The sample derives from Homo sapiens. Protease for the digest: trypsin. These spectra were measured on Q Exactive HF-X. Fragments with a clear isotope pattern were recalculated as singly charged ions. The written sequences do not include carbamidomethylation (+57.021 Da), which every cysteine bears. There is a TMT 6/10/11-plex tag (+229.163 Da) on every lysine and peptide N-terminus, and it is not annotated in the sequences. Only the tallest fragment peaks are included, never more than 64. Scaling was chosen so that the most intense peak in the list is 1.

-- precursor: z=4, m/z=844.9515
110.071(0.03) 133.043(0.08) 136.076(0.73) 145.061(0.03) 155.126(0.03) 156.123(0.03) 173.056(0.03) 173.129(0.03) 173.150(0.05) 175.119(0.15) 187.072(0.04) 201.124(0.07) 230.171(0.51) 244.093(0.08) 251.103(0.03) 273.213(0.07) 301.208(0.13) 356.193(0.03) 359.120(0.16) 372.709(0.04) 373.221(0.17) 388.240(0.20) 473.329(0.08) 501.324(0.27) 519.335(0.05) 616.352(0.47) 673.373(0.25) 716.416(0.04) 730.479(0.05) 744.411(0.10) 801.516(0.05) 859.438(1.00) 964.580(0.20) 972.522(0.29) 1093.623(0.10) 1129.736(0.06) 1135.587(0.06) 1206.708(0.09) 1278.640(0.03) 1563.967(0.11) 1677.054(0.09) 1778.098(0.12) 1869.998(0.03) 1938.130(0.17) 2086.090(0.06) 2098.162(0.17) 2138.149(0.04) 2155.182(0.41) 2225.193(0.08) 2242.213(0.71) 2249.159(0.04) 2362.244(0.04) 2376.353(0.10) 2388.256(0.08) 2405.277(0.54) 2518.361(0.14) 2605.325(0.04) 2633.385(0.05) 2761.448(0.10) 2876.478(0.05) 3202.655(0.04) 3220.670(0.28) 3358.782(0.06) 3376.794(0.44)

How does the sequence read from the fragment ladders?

At charge 4+, a precursor m/z of 844.9515 gives a neutral mass of 3375.777 Da.

y-ion series, C-terminus onward, starting at 19.018 (water plus a proton):
y1 175.119: +156.101 = R
y3 373.221: +198.102 = maybe P + T; order not shown
y4 730.479: +357.258 = K(+229.16)
y5 801.516: +71.037 = A
y6 964.580: +163.064 = Y
y7 1093.623: +129.043 = E
y8 1206.708: +113.085 = L/I
y9 1563.967: +357.259 = K(+229.16)
y10 1677.054: +113.087 = L/I
y11 1778.098: +101.044 = T
y12 1938.130: +160.032 = C(+57.02)
y13 2098.162: +160.032 = C(+57.02)
y14 2155.182: +57.020 = G
y15 2242.213: +87.031 = S
y16 2405.277: +163.064 = Y
y17 2518.361: +113.084 = L/I
y18 2633.385: +115.024 = D
y? 2761.448: +128.063 = maybe Q, or A + G; order not shown
y? 2876.478: +115.030 = tentatively D
MH+ exceeds the last y ion by 500.31, corresponding to maybe D + R, after taking off the terminal +229.16; order not shown

We read the b series from the N-terminus, starting from a proton (1.007):
b1 301.208: +300.201 = A with the terminal +229.16
b2 388.240: +87.032 = S
b3 501.324: +113.084 = L/I
b4 616.352: +115.028 = tentatively D
b5 673.373: +57.021 = G
b6 744.411: +71.038 = A
b7 859.438: +115.027 = D
b8 972.522: +113.084 = L/I
b9 1135.587: +163.065 = Y

That gives ASL{115.028}GADLYSGCCTLKLEYAK{198.102}R; these steps do not settle the rest. L is written for L/I.

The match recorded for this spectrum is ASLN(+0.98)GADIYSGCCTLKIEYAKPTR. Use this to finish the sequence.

115.028 Da is N(+0.98), whose residues add up to 115.027.
198.102 Da is PT, whose residues add up to 198.100.
Calculated mass 3375.778 Da; observed 3375.777 Da.

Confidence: high, 99%
Peak assignments:
m/z 133.043: imm C(cam)
m/z 136.076: imm Y
m/z 145.061: SG internal
m/z 173.056: N(+0.98)G internal
m/z 173.129: SL-CO internal
m/z 175.119: y1
m/z 187.072: AD internal
m/z 201.124: SL internal
m/z 230.171: whole tag
m/z 244.093: N(+0.98)GA internal
m/z 251.103: YS internal
m/z 273.213: a1
m/z 301.208: b1
m/z 356.193: y3-NH3
m/z 359.120: N(+0.98)GAD internal
m/z 373.221: y3
m/z 388.240: b2
m/z 473.329: a3
m/z 501.324: b3
m/z 616.352: b4
m/z 673.373: b5
m/z 716.416: a6
m/z 730.479: y4
m/z 744.411: b6
m/z 801.516: y5
m/z 859.438: b7
m/z 964.580: y6
m/z 972.522: b8
m/z 1093.623: y7
m/z 1135.587: b9
m/z 1206.708: y8
m/z 1563.967: y9
m/z 1677.054: y10
m/z 1778.098: y11
m/z 1938.130: y12
m/z 2098.162: y13
m/z 2138.149: y14-NH3
m/z 2155.182: y14
m/z 2225.193: y15-NH3
m/z 2242.213: y15
m/z 2388.256: y16-NH3
m/z 2405.277: y16
m/z 2518.361: y17
m/z 2633.385: y18
m/z 2761.448: y20
m/z 2876.478: y21
m/z 3202.655: b23
m/z 3376.794: precursor